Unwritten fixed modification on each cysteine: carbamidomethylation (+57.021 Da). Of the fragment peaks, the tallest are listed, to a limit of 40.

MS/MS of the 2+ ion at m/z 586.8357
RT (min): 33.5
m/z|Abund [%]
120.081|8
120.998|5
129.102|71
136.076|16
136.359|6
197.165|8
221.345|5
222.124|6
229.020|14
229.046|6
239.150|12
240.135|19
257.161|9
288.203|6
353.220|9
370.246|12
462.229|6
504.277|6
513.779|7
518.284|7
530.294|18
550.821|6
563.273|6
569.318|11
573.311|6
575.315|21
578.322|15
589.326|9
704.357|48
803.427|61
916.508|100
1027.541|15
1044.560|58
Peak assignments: y8 = 916.508, y7 = 803.427, y9 = 1044.560, y6 = 704.357, y5 = 575.315, b2-NH3 = 240.135, prec-NH3^2+ = 578.322, y9-NH3 = 1027.541, b2-H2O = 239.150, b3 = 370.246, b2 = 257.161, b3-NH3 = 353.220, y9-H2O^2+ = 513.779, y2 = 288.203, y4 = 504.277
Assignment: KQLVEASERL (near certain, 99%)
PTMs: none; Calculated monoisotopic mass: 1171.6561 Da; Precursor mass error: +0.6 ppm; Backbone bonds with an ion: 7 of 9; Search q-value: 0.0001; Source protein: Serine/threonine-protein kinase MRCK beta (CDC42BPB, Q9Y5S2); Species: Homo sapiens

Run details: The sample comes from Homo sapiens. Experimental condition: material: frontal cortex; clinical group: Alzheimer's disease. Enzyme used for proteolysis: Lys-N. The spectra come from Orbitrap Eclipse, and fragmentation was by HCD.